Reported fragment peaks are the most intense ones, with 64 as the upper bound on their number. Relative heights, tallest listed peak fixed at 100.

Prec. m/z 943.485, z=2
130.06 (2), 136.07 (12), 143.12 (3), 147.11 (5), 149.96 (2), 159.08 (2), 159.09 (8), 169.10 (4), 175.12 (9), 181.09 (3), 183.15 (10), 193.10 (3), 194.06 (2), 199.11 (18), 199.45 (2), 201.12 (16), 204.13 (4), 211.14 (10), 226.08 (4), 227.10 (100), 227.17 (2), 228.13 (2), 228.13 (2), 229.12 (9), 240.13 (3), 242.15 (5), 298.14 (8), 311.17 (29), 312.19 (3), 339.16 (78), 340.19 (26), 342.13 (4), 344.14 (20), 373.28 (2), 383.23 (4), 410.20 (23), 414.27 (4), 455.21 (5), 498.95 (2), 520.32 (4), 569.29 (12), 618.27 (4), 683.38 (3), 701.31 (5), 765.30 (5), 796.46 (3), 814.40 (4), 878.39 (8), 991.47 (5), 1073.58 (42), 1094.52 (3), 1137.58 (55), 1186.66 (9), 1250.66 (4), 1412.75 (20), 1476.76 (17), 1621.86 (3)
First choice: AN(-nh3)GLAPEIPEDLYM(ox)LIK
Confidence: 70%
Lower-ranked matches: anything else - 30%
Observed mass: 1884.955 Da
Fragment matches:
* 147.11 = y1
* 373.28 = y3
* 520.32 = y4
* 683.38 = y5
* 796.46 = y6
* 1137.58 = y9
* 569.29 = y9++
* 1250.66 = y10
* 1476.76 = y12
* 226.08 = b3
* 339.16 = b4
* 410.20 = b5
* 1073.58 = y9-CH4SO
* 1186.66 = y10-CH4SO
* 1412.75 = y12-CH4SO
* 311.17 = a4
* 242.15 = int(GLA)
* 298.14 = int(APE)
* 340.19 = int(PEI)
* 342.13 = int(PED)
* 455.21 = int(IPED)
* 618.27 = int(PEDLY)
* 136.07 = Imm-Y

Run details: Sample from Phaeodactylum tricornutum. Sample conditions: material: cells. The proteins had been digested by trypsin. Source instrument: Q Exactive Plus.